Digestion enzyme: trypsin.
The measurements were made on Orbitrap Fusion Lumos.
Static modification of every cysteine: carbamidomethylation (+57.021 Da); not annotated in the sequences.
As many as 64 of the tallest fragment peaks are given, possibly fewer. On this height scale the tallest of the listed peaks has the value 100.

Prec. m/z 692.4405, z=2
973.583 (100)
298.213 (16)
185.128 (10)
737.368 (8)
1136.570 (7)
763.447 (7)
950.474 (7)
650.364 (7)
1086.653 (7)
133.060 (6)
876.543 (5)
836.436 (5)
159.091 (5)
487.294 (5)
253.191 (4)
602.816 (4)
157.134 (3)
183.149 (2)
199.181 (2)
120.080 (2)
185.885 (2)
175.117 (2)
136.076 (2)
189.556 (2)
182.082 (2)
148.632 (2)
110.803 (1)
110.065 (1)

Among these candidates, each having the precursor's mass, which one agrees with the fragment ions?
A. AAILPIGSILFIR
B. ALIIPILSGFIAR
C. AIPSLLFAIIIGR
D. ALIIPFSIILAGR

Answer: B
Count the b and y ions that match: 1 for A, 9 for B, 2 for C and 7 for D.

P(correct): 99%
Explained peaks:
- 120.080: imm F
- 157.134: a2
- 175.117: y1
- 185.128: b2
- 298.213: b3
- 487.294: y9^2
- 650.364: y6
- 763.447: y7
- 876.543: y8
- 973.583: y9
- 1086.653: y10